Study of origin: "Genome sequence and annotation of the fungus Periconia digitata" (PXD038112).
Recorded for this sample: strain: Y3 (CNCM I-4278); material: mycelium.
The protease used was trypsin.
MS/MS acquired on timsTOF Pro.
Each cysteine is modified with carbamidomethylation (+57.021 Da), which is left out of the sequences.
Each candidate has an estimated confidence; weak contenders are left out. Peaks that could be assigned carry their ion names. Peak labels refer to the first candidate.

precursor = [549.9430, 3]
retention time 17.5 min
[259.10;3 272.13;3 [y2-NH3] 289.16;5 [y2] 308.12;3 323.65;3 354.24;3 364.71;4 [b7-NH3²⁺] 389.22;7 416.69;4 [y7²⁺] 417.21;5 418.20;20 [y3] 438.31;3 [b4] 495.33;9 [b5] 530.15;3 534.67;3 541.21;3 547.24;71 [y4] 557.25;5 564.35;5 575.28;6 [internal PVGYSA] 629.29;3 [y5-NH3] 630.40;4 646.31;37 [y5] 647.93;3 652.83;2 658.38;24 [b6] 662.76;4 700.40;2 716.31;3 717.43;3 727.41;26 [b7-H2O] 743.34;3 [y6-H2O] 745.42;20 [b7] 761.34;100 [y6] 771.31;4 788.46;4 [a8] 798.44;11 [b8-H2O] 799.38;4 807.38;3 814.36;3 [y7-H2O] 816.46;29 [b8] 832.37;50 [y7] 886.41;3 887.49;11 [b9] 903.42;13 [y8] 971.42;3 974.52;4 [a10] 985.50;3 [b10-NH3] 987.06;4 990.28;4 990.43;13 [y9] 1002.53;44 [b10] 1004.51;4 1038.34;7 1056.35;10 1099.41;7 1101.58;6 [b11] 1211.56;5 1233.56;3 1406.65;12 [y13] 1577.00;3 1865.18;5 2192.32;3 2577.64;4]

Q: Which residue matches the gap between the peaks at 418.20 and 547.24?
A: Subtraction gives 129.04, which matches the residue mass of glutamate (E) (129.04).

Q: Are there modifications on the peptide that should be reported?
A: No, none.

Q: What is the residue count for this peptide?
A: A total of 15 residues.

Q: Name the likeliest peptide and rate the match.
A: KIPVGYSAADVEENR
Assignment confidence: confident, 99%

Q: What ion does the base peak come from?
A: The ion y6 accounts for m/z 761.34: the last 6 residues (DVEENR), charge 1+.

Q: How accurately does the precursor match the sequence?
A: m/z calculated: 549.9494. Resulting error: -11.7 ppm.